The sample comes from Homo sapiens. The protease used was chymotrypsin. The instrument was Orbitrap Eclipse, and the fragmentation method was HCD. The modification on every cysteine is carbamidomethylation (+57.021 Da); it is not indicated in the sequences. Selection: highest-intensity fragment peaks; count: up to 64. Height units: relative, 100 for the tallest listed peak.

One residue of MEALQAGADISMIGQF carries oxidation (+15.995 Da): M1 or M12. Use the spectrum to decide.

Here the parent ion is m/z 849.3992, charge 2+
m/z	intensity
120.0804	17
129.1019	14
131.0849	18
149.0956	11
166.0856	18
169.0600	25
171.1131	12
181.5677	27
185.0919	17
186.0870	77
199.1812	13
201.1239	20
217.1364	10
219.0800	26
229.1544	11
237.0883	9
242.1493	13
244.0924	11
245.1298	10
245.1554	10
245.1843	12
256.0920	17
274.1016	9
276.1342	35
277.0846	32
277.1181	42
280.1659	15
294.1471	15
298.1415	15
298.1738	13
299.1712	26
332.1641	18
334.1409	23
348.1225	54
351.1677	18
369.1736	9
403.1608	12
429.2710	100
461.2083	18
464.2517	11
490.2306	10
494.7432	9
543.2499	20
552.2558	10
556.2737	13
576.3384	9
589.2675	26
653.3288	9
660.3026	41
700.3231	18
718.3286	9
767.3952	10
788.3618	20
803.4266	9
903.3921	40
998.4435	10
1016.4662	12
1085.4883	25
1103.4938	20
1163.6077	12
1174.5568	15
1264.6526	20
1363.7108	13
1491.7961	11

The answer is M1, corresponding to M(+15.99)EALQAGADISMIGQF. A fit to b(3) at 348.1225, b(6) at 660.3026 and b(9) at 903.3921 is obtained with M1 and not with M12.

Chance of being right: 0.99
Identified fragments: y(1) = 166.09, y(2) = 294.15, y(3) = 351.17, y(4) = 464.25, b(2) = 277.08, b(3) = 348.12, b(4) = 461.21, b(5) = 589.27, b(6) = 660.30, b(8) = 788.36, b(9) = 903.39, b(10) = 1016.47, b(11) = 1103.49, y(2)-H2O = 276.13, y(2)-NH3 = 277.12, y(3)-NH3 = 334.14, b(7)-CH4SO = 653.33, b(11)-H2O = 1085.49, int. GAD = 244.09, int. IGQ = 299.17, int. ISM = 332.16, imm(F) = 120.08